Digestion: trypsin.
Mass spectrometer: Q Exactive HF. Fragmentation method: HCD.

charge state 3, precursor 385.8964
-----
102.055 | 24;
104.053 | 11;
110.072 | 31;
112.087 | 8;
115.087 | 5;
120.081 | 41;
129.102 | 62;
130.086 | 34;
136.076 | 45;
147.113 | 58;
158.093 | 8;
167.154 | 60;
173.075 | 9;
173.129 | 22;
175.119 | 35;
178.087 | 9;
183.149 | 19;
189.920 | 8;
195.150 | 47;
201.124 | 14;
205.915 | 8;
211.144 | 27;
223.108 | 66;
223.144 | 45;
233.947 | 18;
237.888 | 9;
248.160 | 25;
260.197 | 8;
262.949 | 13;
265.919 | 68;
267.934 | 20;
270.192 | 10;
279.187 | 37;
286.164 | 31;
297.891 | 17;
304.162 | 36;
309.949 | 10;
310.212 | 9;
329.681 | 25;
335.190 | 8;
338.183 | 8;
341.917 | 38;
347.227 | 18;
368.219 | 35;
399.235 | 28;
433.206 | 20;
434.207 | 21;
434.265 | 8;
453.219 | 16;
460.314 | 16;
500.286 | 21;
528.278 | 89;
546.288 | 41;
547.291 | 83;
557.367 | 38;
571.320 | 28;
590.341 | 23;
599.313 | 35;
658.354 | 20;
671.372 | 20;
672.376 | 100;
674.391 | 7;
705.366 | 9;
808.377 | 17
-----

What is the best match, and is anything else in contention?
RLEEAPLVTK, 99%

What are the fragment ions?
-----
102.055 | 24 [imm E];
104.053 | 11 [?];
110.072 | 31 [?];
112.087 | 8 [imm R-NH3];
115.087 | 5 [?];
120.081 | 41 [?];
129.102 | 62 [y1-H2O];
130.086 | 34 [y1-NH3];
136.076 | 45 [?];
147.113 | 58 [y1];
158.093 | 8 [?];
167.154 | 60 [?];
173.075 | 9 [?];
173.129 | 22 [?];
175.119 | 35 [?];
178.087 | 9 [?];
183.149 | 19 [?];
189.920 | 8 [?];
195.150 | 47 [?];
201.124 | 14 [?];
205.915 | 8 [?];
211.144 | 27 [?];
223.108 | 66 [?];
223.144 | 45 [?];
233.947 | 18 [?];
237.888 | 9 [?];
248.160 | 25 [y2];
260.197 | 8 [?];
262.949 | 13 [?];
265.919 | 68 [?];
267.934 | 20 [?];
270.192 | 10 [b2];
279.187 | 37 [y5^2];
286.164 | 31 [?];
297.891 | 17 [?];
304.162 | 36 [?];
309.949 | 10 [?];
310.212 | 9 [int PLV];
329.681 | 25 [?];
335.190 | 8 [?];
338.183 | 8 [?];
341.917 | 38 [?];
347.227 | 18 [y3];
368.219 | 35 [?];
399.235 | 28 [b3];
433.206 | 20 [?];
434.207 | 21 [?];
434.265 | 8 [?];
453.219 | 16 [?];
460.314 | 16 [y4];
500.286 | 21 [y9^2];
528.278 | 89 [b4];
546.288 | 41 [?];
547.291 | 83 [?];
557.367 | 38 [y5];
571.320 | 28 [a5];
590.341 | 23 [?];
599.313 | 35 [b5];
658.354 | 20 [?];
671.372 | 20 [?];
672.376 | 100 [?];
674.391 | 7 [?];
705.366 | 9 [?];
808.377 | 17 [?]
-----

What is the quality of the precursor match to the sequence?
Against the calculated m/z of 385.8959, the error is +1.3 ppm.